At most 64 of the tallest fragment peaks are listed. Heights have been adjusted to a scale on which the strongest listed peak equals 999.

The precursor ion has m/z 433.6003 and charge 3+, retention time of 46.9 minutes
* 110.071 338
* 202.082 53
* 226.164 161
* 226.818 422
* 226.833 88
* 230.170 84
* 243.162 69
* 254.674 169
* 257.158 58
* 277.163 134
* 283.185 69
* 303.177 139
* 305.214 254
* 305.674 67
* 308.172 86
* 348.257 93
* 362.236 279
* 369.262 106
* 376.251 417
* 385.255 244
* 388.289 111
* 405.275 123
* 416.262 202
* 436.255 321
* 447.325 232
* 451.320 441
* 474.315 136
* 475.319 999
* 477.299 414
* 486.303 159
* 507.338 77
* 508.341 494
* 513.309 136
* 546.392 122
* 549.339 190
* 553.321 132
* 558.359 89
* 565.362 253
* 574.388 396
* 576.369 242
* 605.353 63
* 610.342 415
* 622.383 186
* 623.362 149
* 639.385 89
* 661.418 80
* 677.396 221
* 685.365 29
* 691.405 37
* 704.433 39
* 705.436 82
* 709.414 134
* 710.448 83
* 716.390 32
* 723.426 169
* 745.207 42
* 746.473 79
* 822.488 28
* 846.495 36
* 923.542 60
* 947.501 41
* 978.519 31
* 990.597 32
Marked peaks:
mz,ion
303.177,y2
416.262,y3
553.321,y4
277.163,y4^2+
610.342,y5
305.674,y5^2+
723.426,y6
822.488,y7
923.542,y8
376.251,b1
477.299,b2
576.369,b3
746.473,b5
558.359,b3-H2O
348.257,a1
308.172,LGH internal
110.071,immonium H
305.214,cleaved tag
ID: [TMTpro]-ATVLGHIQR
Conf.: almost certain, 99%
Mods: a TMTpro tag on the N-terminus
Chemical formula: C51[13C]7H100N16[15N]2O15
Calculated monoisotopic mass: 1297.7791 Da
Error: -0.0 ppm
Matched intensity: 31%
Bonds covered: 7 of 8
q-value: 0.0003
Precursor neutral mass: 1297.779 Da
Stretches of unproven order: Q8-R9
Likely also present: [TMTpro]-MLQHTPIR [z=3] - y3 385.255, y4 486.303, b2 549.339, y5 623.362, b3 677.396

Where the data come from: The proteins underwent trypsin digestion. Instrument = Orbitrap Fusion Lumos.